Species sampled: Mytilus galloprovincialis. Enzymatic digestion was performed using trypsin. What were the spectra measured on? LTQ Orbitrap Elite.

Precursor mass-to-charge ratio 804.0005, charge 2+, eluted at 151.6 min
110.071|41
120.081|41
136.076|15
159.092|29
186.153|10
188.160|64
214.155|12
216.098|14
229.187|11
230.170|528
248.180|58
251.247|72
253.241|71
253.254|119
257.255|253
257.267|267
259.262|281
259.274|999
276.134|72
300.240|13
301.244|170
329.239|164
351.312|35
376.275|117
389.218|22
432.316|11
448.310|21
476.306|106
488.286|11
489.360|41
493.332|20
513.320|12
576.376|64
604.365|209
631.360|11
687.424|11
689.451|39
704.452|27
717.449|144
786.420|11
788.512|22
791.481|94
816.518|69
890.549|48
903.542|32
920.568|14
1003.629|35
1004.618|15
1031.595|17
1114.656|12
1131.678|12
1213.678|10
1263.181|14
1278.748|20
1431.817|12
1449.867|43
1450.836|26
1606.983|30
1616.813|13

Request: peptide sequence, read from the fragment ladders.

The 2+ precursor ion, m/z 804.0005, has neutral mass 1605.986 Da.

Series: y; read from: C-terminus; start: water plus a proton (19.018):
y1 376.275: +357.257 = K(+229.16)
y2 489.360: +113.085 = L/I
y4 704.452: +215.092 = a gap that could be N + T, or Q + S
y5 791.481: +87.029 = S
y6 890.549: +99.068 = V
y7 1003.629: +113.080 = L/I
y9 1278.748: +275.119 = a gap that could be F + Q
What is left from the last y ion to MH+: 328.25 = V with the terminal +229.16

Start at 1.007 (a proton) and follow the b series from the N-terminus:
b1 329.239: +328.232 = V with the terminal +229.16
b2 476.306: +147.067 = F
b3 604.365: +128.059 = Q
b4 717.449: +113.084 = L/I
b5 816.518: +99.069 = V
b6 903.542: +87.024 = S

That gives [+229.1629]-VFQLVS<215.092>LK[+229.1629]; these steps do not settle the rest. Leu and Ile weigh the same, so both are written L.

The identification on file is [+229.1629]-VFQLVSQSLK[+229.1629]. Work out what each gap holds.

215.092 = QS (calculated 215.091)
The peptide's calculated mass is 1605.986 Da.

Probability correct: 0.99
Explained peaks:
mz,ion
120.081,imm(F)
230.170,intact tag
301.244,a1
329.239,b1
376.275,y1
389.218,int. FQL
448.310,a2
476.306,b2
488.286,int. FQLV
489.360,y2
604.365,b3
687.424,y4-NH3
689.451,a4
704.452,y4
717.449,b4
791.481,y5
816.518,b5
890.549,y6
903.542,b6
1003.629,y7
1114.656,y8-NH3
1278.748,y9
1606.983,precursor